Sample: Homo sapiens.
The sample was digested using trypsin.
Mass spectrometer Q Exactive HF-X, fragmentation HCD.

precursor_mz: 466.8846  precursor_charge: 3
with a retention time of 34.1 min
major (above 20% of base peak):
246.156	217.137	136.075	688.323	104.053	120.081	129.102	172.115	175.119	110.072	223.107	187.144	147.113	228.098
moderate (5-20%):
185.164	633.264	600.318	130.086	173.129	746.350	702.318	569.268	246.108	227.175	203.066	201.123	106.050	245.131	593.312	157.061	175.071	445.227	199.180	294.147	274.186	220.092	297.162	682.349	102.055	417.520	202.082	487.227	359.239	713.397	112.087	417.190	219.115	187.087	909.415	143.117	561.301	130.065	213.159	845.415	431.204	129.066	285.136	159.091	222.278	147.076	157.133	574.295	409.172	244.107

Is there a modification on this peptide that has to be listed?
Yes. On the peptide: oxidation on M11.

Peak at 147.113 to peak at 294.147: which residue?
A difference of 147.034 is observed; it matches methionine (M) with oxidation, residue mass 147.035.

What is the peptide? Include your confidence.
MLSSAYISDHM[Oxidation]K (prob. 99%)

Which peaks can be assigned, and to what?
a2	217.137
imm. Y	136.075
imm. M	104.053
y1-H2O	129.102
imm. H	110.072
y1	147.113
internal SSA-H2O	228.098
y5	633.264
y1-NH3	130.086
y6	746.350
y5-CH4SO	569.268
internal SSA	246.108
b2	245.131
y2	294.147
y6-CH4SO	682.349
y7	909.415
y7-CH4SO	845.415
y3	431.204
internal SSAY	409.172

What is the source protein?
Myc-associated zinc finger protein (MAZ, P56270), residues 400 to 411.

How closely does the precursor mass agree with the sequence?
From the calculated m/z, 466.8846, an error of 0.0 ppm follows.